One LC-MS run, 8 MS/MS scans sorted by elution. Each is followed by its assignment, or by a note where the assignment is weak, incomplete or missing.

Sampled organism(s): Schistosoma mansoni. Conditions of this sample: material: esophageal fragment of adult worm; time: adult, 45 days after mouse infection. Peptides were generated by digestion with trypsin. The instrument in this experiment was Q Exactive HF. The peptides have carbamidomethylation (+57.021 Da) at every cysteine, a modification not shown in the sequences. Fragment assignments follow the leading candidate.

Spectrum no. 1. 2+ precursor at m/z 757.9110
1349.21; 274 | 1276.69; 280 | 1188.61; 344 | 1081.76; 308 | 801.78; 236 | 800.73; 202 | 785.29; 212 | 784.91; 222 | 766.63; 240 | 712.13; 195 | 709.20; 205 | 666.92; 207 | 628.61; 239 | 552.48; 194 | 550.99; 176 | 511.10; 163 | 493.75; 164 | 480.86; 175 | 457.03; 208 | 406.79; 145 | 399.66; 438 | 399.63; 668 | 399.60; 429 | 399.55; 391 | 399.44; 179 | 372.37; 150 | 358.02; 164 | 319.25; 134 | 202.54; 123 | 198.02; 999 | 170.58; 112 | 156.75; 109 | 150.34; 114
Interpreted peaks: no ion series assigned
Putative peptide: no reliable match

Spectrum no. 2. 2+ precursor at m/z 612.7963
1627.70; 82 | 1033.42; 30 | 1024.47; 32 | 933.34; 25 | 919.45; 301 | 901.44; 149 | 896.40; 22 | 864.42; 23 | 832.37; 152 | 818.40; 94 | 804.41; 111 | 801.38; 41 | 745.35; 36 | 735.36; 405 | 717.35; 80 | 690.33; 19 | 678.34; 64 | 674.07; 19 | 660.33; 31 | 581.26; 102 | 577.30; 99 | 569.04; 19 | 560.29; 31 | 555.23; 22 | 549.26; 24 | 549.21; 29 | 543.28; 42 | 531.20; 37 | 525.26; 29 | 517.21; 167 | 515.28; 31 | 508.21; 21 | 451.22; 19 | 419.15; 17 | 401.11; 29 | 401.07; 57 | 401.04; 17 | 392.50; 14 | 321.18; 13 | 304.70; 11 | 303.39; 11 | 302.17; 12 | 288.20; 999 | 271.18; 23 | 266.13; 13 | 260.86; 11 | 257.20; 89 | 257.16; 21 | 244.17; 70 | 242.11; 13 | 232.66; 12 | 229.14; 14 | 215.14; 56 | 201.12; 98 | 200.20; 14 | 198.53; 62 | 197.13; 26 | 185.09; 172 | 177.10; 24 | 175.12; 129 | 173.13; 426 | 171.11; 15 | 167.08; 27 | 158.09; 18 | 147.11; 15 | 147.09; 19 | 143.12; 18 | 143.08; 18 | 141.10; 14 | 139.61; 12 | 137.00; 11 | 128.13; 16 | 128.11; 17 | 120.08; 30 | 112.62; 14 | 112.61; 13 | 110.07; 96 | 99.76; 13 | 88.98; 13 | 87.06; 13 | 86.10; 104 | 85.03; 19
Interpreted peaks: no ion series assigned
Putative peptide: not identified

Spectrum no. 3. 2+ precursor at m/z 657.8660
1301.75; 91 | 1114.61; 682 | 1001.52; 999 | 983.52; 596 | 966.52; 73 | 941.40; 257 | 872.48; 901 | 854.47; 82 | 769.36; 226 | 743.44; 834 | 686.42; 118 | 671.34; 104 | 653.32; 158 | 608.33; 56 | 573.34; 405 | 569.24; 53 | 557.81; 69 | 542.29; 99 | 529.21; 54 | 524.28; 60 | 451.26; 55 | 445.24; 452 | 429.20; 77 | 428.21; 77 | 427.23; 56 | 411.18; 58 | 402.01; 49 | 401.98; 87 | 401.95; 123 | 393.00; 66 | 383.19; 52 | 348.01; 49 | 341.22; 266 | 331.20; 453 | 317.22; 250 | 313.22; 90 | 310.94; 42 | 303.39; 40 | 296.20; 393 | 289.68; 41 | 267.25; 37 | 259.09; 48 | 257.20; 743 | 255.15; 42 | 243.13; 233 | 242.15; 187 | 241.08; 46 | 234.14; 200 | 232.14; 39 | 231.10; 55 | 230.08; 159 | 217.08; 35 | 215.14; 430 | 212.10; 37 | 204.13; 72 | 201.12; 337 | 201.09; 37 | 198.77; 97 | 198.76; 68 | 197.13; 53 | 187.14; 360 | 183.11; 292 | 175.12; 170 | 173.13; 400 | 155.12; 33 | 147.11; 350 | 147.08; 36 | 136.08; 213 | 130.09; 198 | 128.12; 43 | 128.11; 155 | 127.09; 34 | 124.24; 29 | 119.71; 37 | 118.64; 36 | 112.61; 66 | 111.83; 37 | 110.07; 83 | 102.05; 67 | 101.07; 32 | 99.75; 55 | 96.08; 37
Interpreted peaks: no ion series assigned
Putative peptide: none found

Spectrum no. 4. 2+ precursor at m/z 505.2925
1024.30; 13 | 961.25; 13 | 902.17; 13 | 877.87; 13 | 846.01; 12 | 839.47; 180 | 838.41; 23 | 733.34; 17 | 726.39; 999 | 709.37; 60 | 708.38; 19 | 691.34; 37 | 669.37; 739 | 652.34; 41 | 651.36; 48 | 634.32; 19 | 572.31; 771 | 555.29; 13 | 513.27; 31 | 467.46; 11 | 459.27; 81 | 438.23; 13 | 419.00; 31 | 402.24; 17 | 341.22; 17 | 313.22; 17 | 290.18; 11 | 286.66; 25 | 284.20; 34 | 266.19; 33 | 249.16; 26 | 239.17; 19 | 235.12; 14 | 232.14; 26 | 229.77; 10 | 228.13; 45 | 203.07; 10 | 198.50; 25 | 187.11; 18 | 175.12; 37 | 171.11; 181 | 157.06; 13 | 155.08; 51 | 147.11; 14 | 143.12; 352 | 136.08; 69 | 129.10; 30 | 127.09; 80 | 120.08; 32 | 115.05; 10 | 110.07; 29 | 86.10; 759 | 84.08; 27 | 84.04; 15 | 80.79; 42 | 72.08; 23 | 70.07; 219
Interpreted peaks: no ion series assigned
Putative peptide: unknown

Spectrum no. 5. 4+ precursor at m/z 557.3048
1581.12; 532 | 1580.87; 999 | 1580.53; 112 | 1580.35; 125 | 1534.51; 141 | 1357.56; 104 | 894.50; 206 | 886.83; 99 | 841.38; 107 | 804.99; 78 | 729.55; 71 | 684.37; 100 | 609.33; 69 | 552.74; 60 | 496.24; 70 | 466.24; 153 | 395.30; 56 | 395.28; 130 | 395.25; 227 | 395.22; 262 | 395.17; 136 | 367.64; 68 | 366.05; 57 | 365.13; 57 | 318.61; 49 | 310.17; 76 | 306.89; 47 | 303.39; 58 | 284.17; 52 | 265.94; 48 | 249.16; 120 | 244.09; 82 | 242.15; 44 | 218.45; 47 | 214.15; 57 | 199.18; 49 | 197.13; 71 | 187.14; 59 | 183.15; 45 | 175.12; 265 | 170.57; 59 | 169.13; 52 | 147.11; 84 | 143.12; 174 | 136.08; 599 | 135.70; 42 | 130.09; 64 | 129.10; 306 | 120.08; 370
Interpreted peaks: no ion series assigned
Putative peptide: unidentified

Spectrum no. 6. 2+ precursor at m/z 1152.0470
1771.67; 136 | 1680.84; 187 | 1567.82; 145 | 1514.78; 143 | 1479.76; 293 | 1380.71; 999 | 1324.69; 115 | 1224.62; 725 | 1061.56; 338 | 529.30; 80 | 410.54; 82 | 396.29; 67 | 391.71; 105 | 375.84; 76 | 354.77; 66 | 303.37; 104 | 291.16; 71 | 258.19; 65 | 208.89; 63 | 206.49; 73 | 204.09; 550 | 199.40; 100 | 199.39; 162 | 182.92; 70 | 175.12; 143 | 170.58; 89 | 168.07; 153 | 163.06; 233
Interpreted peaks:
y1	175.12
y10	1061.56
y11	1224.62
y13	1380.71
y14	1479.76
y17	1680.84
Putative peptide: FLDSCGGSVGVYSQSTGVEVVR
Match confidence: highly likely
Chemical formula: C98H155N27O35S | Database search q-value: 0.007 | Order not fixed by the main ion series: F1-C5, G6-S8, G10-V11, S13-V21

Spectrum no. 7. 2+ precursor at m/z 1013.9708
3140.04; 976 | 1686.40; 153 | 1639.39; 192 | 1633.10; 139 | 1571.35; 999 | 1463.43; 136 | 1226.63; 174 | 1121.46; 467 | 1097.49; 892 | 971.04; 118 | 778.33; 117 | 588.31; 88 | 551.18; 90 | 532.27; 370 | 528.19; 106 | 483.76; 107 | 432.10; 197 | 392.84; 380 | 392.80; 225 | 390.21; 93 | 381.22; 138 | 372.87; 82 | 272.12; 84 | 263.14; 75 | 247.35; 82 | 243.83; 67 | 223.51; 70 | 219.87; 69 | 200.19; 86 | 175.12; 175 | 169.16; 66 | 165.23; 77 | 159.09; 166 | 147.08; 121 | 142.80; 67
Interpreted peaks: no ion series assigned
Putative peptide: no confident match

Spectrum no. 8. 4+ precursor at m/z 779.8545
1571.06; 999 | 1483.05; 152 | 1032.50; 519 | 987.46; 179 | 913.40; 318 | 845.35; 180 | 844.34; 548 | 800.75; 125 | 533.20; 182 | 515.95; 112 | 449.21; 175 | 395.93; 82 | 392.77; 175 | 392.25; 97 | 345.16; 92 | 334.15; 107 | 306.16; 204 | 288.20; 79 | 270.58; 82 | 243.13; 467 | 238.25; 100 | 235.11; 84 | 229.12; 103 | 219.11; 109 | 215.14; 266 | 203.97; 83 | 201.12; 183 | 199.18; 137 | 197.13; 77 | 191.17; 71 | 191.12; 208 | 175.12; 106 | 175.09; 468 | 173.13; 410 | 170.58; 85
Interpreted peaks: no ion series assigned
Putative peptide: not identified